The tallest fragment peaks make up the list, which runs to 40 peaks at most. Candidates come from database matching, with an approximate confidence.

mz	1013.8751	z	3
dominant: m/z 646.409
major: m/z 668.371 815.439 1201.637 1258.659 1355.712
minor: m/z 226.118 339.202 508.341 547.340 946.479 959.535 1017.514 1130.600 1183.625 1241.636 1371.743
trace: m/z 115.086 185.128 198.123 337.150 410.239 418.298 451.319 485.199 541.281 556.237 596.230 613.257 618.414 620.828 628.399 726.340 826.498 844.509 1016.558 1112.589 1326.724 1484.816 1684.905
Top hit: (+304.21)-LEVPTDGNAGLLAEPQIAMFC(+57.02)GK(+304.21)
Probability correct: 99%
Alternative assignments: none close
Molecular formula: C122[13C]14H221N29[15N]4O40S2; Monoisotopic mass: 3038.6066 Da; Backbone bonds with an ion: 18 of 22; Source protein: Amyloid-beta precursor protein (App, P08592); Residues: 18-40; Protein's organism: Rattus norvegicus; Measured neutral mass: 3038.603 Da; Residues the ladder does not order: P4-T5, A13-E14, P15-I17
Identified fragments: y1 +K(+304.21) (451.319), y2 +G (508.341), y3 +C(+57.02) (668.371), y4 +F (815.439), y5 +M (946.479), y6 +A (1017.514), y9 +PQI (1355.712), b1 +(+304.21)-L (418.298), b2 +E (547.340), b3 +V (646.409), b5 +PT (844.509), b6 +D (959.535), b7 +G (1016.558), b8 +N (1130.600), b9 +A (1201.637), b10 +G (1258.659), b11 +L (1371.743), b12 +L (1484.816), b14 +AE (1684.905), b3-H2O (628.399), b5-H2O (826.498), b8-H2O (1112.589), b9-H2O (1183.625), b10-NH3 (1241.636), a3 (618.414), internal LA (185.128), internal PQ-CO (198.123), internal PQ (226.118), internal PQI (339.202), internal PQIA (410.239), internal PTDGN (485.199), internal PQIAM (541.281), internal PTDGNA (556.237)

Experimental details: In terms of species, the sample is from Rattus norvegicus. Sample details: material: hippocampus; time: aged (70 weeks old at start); tmt mix: ethanol gavage and water gavage rats; fraction: 17. Proteins were digested with trypsin. Which instrument? Q Exactive HF.